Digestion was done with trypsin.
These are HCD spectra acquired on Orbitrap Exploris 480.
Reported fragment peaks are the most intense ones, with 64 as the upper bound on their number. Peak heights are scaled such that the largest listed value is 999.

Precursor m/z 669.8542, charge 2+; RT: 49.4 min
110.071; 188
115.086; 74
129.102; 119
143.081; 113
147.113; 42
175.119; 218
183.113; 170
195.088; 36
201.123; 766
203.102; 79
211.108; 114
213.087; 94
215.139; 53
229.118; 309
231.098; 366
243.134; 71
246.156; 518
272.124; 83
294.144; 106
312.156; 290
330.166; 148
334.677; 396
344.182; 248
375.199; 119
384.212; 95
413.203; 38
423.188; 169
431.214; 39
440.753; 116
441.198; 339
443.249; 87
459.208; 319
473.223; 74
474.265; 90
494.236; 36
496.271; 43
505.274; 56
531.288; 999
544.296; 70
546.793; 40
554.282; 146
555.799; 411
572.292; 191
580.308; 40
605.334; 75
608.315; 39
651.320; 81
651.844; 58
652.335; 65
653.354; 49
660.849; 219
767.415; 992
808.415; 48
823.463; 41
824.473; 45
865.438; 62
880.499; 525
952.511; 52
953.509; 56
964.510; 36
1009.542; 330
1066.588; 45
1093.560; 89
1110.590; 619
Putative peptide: EVTELVHGVEAR
Posterior probability: 0.99
Chemical formula: C57H95N17O20 | Calculated mass: 1337.6939 Da | Precursor error: -0.1 ppm | Intensity explained: 87% | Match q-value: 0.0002 | Order not fixed by the main ion series: none
Fragment ions: imm(H) (110.071); y1 (175.119); internal-HG (195.088); a2 (201.123); internal-TE-CO (203.102); b2-H2O (211.108); internal-TE-H2O (213.087); internal-EL-CO (215.139); b2 (229.118); internal-TE (231.098); internal-EL (243.134); y2 (246.156); b3-H2O (312.156); b3 (330.166); y6^2+ (334.677); internal-TEL (344.182); y3 (375.199); y7^2+ (384.212); a4 (431.214); y8^2+ (440.753); b4-H2O (441.198); internal-VTEL (443.249); b4 (459.208); y4 (474.265); y9-H2O^2+ (496.271); y9^2+ (505.274); y5 (531.288); a5 (544.296); y10-H2O^2+ (546.793); b5-H2O (554.282); y10^2+ (555.799); b5 (572.292); y11^2+ (605.334); y6-NH3 (651.320); b6-H2O (653.354); parent-H2O^2+ (660.849); y7 (767.415); b7 (808.415); b8 (865.438); y8 (880.499); b9 (964.510); y9 (1009.542); b10 (1093.560); y10 (1110.590)